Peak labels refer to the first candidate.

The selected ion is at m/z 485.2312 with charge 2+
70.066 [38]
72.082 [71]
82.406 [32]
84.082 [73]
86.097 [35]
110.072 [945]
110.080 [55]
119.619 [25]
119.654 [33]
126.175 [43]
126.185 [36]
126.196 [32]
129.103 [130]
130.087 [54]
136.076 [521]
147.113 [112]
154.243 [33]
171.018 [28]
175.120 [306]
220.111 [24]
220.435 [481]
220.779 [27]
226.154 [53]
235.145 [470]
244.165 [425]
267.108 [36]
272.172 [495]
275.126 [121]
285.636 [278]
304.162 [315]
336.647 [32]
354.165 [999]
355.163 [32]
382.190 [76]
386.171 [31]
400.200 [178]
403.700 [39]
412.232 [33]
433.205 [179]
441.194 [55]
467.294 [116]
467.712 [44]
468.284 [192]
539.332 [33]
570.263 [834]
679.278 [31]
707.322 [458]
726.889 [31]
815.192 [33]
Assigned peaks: [(175.12, "y1"), (304.16, "y2"), (433.21, "y3"), (570.26, "y4"), (285.64, "y4 2+"), (707.32, "y5"), (354.17, "y5 2+"), (403.70, "y6 2+"), (400.20, "b3"), (382.19, "b3-H2O"), (235.15, "a2"), (267.11, "int(HE)"), (275.13, "int(HH)"), (72.08, "imm. V"), (110.07, "imm. H"), (136.08, "imm. Y")]
Assignment: YVHHEER
Posterior probability: 99%
Lower-ranked matches: none in contention
Calculated mass: 968.4464 Da
Precursor error: +1.5 ppm
Share of listed intensity explained: 67%
Backbone bonds with an ion: 6 of 6
Neutral mass: 968.448 Da

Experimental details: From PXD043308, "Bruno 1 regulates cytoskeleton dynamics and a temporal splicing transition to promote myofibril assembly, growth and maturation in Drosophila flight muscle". The sample analysed here came from Drosophila melanogaster. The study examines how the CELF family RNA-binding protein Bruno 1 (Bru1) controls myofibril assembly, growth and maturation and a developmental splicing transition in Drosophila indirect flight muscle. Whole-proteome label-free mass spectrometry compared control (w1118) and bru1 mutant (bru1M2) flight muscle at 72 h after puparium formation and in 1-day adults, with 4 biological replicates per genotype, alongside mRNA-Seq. Experimental condition: material: flight muscle. Protease: trypsin. Acquisition details: instrument Q Exactive HF, fragmentation HCD.